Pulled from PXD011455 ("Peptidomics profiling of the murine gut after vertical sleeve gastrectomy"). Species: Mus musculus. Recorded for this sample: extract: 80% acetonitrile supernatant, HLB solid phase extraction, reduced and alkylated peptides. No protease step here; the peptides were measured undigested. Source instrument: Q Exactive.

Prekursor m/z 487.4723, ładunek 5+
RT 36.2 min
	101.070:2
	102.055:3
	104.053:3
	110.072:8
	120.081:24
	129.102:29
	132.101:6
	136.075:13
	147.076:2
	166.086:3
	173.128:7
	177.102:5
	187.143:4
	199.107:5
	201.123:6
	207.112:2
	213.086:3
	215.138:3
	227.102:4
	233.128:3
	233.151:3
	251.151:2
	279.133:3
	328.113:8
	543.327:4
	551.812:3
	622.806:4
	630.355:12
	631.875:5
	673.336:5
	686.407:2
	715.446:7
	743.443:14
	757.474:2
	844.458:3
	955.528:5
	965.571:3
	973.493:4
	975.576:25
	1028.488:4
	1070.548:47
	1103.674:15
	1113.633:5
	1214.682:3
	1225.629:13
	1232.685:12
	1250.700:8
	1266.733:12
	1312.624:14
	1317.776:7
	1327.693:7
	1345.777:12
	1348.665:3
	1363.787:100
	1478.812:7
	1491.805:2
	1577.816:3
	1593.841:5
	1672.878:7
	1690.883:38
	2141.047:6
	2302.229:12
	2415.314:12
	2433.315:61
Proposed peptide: PEKKLFPDDPYKKARQKMTL
Posterior probability: 0.99
Other candidates: n/a
Modified residues: none; Monoisotopic mass: 2432.3250 Da; Bonds covered: 10 of 19; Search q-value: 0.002; Organism: Mus musculus; Precursor neutral mass: 2432.325 Da
Peak labels: 132.101: y1+; 233.151: y2+; 975.576: y8+; 1103.674: y9+; 1266.733: y10+; 1363.787: y11+; 1478.812: y12+; 1593.841: y13+; 1690.883: y14+; 227.102: b2+; 743.443: b6+; 955.528: b8+; 1070.548: b9+; 2302.229: b19+; 215.138: y2-H2O+; 543.327: y9-H2O++; 1345.777: y11-H2O+; 1672.878: y14-H2O+; 199.107: a2+; 715.446: a6+; 2433.315: prec+; 213.086: int PD; 328.113: int PDD; 101.070: imm. Q; 102.055: imm. E; 104.053: imm. M; 120.081: imm. F; 136.075: imm. Y